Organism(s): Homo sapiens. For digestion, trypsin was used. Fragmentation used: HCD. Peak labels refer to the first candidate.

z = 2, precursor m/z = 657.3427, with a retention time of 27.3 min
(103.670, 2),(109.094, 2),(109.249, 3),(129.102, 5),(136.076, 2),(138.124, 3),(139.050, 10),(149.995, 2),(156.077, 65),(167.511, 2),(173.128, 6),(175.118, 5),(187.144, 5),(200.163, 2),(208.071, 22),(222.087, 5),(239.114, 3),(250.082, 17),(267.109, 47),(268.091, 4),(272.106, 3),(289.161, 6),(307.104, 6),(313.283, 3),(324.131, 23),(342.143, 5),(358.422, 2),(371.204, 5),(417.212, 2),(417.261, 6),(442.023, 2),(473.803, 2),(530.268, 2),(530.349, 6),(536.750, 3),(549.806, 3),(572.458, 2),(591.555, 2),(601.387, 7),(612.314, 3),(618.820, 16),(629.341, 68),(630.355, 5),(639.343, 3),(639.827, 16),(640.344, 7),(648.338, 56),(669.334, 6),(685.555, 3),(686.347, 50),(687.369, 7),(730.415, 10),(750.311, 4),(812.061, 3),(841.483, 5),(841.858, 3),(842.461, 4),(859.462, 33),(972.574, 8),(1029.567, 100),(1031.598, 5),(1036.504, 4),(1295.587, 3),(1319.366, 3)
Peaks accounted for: y1 = 175.118, y2 = 289.161, y3 = 417.261, y4 = 530.349, y5 = 601.387, y6 = 730.415, y7 = 859.462, y9 = 1029.567, b3 = 342.143, b2-H2O = 267.109, b2-NH3 = 268.091, b3-H2O = 324.131, prec-H2O++ = 648.338
Proposed peptides:
1. (ac)-NQGIEEALKNR [99%]
Mods: acetylation on the N-terminus
Formula: C54H92N18O20
Calculated mass: 1312.6735 Da
Error: -2.0 ppm
Bond coverage: 9 of 10
Species: Homo sapiens
Order taken from the database: N1-Q2